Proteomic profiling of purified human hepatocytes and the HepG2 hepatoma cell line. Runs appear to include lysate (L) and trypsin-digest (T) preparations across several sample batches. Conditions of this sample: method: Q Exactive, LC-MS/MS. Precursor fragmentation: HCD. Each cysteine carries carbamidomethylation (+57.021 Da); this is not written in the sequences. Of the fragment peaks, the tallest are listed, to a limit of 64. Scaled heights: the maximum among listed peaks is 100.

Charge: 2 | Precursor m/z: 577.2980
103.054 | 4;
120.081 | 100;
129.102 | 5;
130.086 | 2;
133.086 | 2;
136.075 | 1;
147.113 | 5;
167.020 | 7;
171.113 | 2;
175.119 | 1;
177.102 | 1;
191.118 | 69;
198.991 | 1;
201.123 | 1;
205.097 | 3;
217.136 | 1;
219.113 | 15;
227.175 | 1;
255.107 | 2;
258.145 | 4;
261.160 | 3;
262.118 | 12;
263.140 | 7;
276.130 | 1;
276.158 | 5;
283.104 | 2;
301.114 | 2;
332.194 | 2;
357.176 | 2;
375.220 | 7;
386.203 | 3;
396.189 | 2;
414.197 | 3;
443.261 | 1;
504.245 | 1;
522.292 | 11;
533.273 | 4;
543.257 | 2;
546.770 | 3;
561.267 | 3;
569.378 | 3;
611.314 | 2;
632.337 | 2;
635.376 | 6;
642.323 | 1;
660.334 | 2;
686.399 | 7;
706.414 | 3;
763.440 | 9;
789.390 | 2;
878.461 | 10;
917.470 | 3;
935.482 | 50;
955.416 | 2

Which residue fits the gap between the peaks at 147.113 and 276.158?
The gap amounts to 129.045; the matching residue is glutamate (E) at residue mass 129.043.

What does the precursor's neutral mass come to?
1152.581 Da, from (m/z − 1.00728) × 2.

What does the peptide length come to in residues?
The peptide has 11 residues.

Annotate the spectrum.
147.113	y1
276.158	y2
375.220	y3
522.292	y4
635.376	y5
706.414	y6
763.440	y7
878.461	y8
935.482	y9
219.113	b2
129.102	y1-H2O
130.086	y1-NH3
258.145	y2-H2O
917.470	y9-H2O
191.118	a2
177.102	internal FG-CO
205.097	internal FG
261.160	internal LF
301.114	internal GN[Deamidated]GA
332.194	internal ALF
357.176	internal N[Deamidated]GAL
120.081	imm. F

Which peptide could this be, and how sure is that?
* AFGN[Deamidated]GALFVEK (confidence 99%)

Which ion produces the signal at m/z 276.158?
It is y2 at m/z 276.158: the last 2 residues (EK), charge 1+.

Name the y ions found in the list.
y1, y2, y3, y4, y5, y6, y7, y8 and y9.

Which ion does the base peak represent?
m/z 120.081 = imm. F; the immonium ion of phenylalanine.